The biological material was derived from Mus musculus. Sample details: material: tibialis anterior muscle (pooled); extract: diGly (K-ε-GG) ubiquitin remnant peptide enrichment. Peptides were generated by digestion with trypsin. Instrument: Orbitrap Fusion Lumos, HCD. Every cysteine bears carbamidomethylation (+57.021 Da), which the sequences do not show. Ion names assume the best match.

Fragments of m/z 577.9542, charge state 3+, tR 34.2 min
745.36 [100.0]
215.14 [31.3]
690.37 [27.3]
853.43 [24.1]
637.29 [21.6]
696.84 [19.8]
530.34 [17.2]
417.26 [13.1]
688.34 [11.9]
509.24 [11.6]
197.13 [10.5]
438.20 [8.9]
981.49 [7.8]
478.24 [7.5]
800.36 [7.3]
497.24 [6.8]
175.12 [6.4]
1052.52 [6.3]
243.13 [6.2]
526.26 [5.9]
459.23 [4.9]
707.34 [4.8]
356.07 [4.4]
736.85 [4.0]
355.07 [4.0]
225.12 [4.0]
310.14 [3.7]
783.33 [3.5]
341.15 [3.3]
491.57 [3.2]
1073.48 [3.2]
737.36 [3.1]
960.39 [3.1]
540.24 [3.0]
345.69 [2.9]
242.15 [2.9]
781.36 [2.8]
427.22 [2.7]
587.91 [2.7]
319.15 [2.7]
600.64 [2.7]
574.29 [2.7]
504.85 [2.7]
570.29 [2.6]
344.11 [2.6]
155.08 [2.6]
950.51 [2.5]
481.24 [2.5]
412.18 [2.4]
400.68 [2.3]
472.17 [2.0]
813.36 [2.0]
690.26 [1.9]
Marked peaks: y1 175.12; y2 417.26; y3 530.34; y4 690.37; y4²⁺ 345.69; y5 853.43; y5²⁺ 427.22; y6 981.49; y10²⁺ 696.84; y11²⁺ 745.36; y11³⁺ 497.24; b2 243.13; y11-NH3²⁺ 736.85; b2-H2O 225.12; a2 215.14; int. PPD 310.14; int. PDQ 341.15; int. PDQA 412.18; int. PPDQ 438.20; int. PPDQA 509.24; int. PDQAQ 540.24; int. PPDQAQ 637.29
Best match: ELPPDQAQYCIK[GG]R
Certainty: 99%
Modified residues: a diglycine remnant of ubiquitin on K12; Chemical formula: C74H118N22O24S; Mass error: -0.1 ppm; Explained intensity: 73%; Protein: Alpha-actinin-2 (Actn2, Q9JI91); Residues: 853-865; Measured neutral mass: 1730.841 Da